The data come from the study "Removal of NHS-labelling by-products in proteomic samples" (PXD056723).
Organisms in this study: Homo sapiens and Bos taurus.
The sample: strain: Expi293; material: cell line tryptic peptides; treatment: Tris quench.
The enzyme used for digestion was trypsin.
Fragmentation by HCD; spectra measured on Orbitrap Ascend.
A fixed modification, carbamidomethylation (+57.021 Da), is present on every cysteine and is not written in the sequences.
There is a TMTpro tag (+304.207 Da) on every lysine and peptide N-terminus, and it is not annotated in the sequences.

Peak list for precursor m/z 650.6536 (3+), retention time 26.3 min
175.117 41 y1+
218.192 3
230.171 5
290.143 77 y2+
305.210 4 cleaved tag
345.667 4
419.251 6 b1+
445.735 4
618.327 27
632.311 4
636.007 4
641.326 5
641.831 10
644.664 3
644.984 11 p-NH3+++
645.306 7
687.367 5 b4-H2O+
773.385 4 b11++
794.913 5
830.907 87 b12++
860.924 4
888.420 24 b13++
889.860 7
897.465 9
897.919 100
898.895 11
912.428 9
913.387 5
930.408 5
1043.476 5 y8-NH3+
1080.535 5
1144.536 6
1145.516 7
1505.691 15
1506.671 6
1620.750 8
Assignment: NAQSNALQEREDDR, probability 0.90
Modified residues: only the fixed ones
Theoretical neutral mass: 1948.9523 Da
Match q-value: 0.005
Protein match: Cation-independent mannose-6-phosphate receptor (IGF2R, P11717)
Stretches of unproven order: A2-E11